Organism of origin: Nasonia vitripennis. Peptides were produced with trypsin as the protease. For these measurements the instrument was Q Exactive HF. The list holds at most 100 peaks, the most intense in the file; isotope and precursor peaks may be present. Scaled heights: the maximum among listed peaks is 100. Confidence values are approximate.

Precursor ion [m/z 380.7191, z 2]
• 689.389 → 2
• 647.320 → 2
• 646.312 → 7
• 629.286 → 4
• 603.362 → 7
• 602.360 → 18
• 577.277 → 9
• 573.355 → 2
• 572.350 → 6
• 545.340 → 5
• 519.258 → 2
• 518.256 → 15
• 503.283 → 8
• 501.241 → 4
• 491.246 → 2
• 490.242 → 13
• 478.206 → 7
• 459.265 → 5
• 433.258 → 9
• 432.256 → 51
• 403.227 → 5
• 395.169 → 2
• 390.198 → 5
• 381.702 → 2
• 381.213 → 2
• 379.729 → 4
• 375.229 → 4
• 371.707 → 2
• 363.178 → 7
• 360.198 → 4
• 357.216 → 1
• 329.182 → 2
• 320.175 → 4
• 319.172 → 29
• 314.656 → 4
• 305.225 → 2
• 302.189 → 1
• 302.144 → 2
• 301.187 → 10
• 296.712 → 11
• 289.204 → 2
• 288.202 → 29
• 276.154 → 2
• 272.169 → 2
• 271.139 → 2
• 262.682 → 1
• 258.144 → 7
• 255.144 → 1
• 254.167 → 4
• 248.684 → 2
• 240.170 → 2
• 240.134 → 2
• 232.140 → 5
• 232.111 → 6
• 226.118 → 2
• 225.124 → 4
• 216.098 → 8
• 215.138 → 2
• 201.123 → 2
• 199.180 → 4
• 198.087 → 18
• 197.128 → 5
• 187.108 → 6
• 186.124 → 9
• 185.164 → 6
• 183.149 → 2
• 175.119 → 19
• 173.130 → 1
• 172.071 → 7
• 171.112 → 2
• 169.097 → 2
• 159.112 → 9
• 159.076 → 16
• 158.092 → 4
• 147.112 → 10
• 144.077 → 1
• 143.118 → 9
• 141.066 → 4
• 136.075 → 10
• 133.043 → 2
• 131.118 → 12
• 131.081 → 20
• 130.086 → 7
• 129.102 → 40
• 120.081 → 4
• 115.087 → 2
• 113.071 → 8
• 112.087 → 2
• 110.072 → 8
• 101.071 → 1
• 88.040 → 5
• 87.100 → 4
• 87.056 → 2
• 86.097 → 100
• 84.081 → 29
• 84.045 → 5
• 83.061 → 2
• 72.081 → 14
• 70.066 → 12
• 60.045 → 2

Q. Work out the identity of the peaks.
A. y1 (175.119), y2 (232.140), y3 (319.172), y4 (432.256), y5 (545.340), y6 (602.360), y7 (689.389), b2 (159.076), b3 (216.098), b4 (329.182), y1-NH3 (158.092), y3-NH3 (302.144), b2-H2O (141.066), b3-H2O (198.087), a2 (131.081), a4 (301.187), internal GL-CO (143.118), internal GL (171.112), internal IS-CO (173.130), internal IS (201.123), internal SGL-H2O (240.134), internal SGL (258.144), S immonium (60.045), L/I immonium (86.097), R-NH3 immonium (112.087), L/I immonium isotope (87.100), a4 isotope (302.189), y3 isotope (320.175), y4 isotope (433.258), y6 isotope (603.362)

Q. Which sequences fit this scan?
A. ASGLISGR
Est. probability: 99%

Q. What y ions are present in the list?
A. y1, y2, y3, y4, y5, y6 and y7.

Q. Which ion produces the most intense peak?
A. m/z 86.097, ion L/I immonium, the immonium ion of leucine or isoleucine.

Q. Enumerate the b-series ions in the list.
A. b2, b3 and b4.